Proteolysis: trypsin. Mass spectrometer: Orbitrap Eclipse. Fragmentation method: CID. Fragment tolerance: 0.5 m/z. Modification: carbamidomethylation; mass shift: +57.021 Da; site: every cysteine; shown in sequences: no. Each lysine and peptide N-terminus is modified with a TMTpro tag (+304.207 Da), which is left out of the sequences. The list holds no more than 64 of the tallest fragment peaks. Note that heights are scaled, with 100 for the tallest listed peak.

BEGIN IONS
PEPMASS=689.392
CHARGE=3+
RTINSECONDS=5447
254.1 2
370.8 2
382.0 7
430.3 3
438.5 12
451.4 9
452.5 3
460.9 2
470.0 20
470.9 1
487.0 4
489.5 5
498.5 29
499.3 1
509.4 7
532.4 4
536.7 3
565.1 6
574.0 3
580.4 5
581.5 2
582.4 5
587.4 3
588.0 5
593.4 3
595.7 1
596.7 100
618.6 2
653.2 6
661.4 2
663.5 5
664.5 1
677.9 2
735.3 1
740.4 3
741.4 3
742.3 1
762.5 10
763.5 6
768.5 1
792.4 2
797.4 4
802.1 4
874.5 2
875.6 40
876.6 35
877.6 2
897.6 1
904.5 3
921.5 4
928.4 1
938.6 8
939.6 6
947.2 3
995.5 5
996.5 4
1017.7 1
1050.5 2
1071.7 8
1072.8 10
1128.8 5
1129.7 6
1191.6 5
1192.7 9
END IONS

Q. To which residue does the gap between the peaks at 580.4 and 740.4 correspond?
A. Peak-to-peak difference 160.0; matches cysteine (C) with carbamidomethylation, residue mass 160.0.

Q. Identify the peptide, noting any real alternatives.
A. QVMVIPVGPTCEK
Chance of being right: 0.99

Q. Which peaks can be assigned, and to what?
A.
596.7: y8²⁺
875.6: b5
498.5: y6²⁺
470.0: y5²⁺
438.5: b5²⁺
762.5: b4
451.4: y1
938.6: y5
1071.7: b7
763.5: b4+i
939.6: y5+i
1191.6: y8
580.4: y2
995.5: y6
663.5: b3
1128.8: b8
532.4: b2
921.5: y5-NH3
487.0: b6²⁺
452.5: y1+i
587.4: y8-H2O²⁺
740.4: y3
581.5: y2+i
664.5: b3+i

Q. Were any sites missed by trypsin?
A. No.

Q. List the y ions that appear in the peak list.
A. y1, y2, y3, y5, y6 and y8.

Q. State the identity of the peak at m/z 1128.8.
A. The identity of the m/z 1128.8 peak is b8: the first 8 residues (QVMVIPVG), charge 1+.

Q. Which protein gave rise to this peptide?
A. Threonine--tRNA ligase 2, cytoplasmic (TARS3, A2RTX5), residues 699 to 711.